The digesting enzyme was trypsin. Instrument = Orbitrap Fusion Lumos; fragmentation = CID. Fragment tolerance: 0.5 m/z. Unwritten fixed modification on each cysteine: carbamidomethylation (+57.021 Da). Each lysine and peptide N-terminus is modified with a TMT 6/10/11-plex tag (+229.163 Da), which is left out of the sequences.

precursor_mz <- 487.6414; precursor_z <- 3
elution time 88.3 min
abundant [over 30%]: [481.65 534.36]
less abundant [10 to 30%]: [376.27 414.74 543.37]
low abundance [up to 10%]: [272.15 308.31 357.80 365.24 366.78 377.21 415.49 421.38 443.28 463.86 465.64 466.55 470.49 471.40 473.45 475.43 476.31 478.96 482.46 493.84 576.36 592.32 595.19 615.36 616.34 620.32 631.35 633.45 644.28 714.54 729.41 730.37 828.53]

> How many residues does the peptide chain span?
Residue count: 10.

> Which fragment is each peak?
376.27 y1 +K | 475.43 y2 +V | 576.36 y3 +T | 633.45 y4 +G | 366.78 y5^2 +V | 729.41 b5 | 365.24 b5^2 | 828.53 b6 +V | 443.28 b7^2 +G | 493.84 b8^2 +T | 543.37 b9^2 +V | 615.36 y4-H2O | 714.54 y5-H2O | 357.80 y5-H2O^2 | 463.86 y7-H2O^2 | 534.36 b9-H2O^2 | 481.65 prec-H2O^3 | 377.21 y1+i | 476.31 y2+i | 730.37 b5+i

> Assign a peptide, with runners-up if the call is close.
- ADTVIVGTVK - very high, 99%